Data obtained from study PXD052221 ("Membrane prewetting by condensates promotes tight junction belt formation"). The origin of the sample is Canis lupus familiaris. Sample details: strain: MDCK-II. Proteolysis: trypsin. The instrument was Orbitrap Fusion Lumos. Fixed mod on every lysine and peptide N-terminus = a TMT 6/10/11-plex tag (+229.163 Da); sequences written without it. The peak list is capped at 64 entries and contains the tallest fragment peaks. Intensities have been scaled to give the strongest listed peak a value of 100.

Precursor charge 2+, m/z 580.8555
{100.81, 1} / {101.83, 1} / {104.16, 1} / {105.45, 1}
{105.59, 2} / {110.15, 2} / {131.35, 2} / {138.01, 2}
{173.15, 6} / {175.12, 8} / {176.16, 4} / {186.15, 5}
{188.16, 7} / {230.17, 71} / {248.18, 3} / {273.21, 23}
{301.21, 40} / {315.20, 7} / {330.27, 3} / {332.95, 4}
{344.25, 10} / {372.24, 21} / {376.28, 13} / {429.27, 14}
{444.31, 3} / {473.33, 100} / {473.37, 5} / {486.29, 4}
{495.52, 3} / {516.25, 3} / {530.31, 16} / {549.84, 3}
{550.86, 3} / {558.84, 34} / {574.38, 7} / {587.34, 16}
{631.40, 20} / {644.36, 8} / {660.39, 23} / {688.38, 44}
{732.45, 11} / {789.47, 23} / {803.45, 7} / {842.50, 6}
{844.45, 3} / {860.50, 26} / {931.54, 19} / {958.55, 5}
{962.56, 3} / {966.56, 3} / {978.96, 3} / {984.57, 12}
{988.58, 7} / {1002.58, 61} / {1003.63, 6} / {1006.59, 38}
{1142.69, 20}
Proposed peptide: AAGTGTPK
ID confidence: 99%
Other candidates: none in contention
Modified residues: only the fixed ones
Calculated mass: 1159.6967 Da
Precursor mass error: -0.2 ppm
Bond coverage: 7 of 7
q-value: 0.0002
Precursor neutral mass: 1159.696 Da
Residues the ladder does not order: none
Marked peaks: 230.17 [intact tag] | 273.21 [a1] | 301.21 [b1] | 344.25 [a2] | 372.24 [b2] | 376.28 [y1] | 429.27 [b3] | 473.33 [y2] | 530.31 [b4] | 574.38 [y3] | 587.34 [b5] | 631.40 [y4] | 660.39 [a6] | 688.38 [b6] | 732.45 [y5] | 789.47 [y6] | 842.50 [y7-H2O] | 860.50 [y7]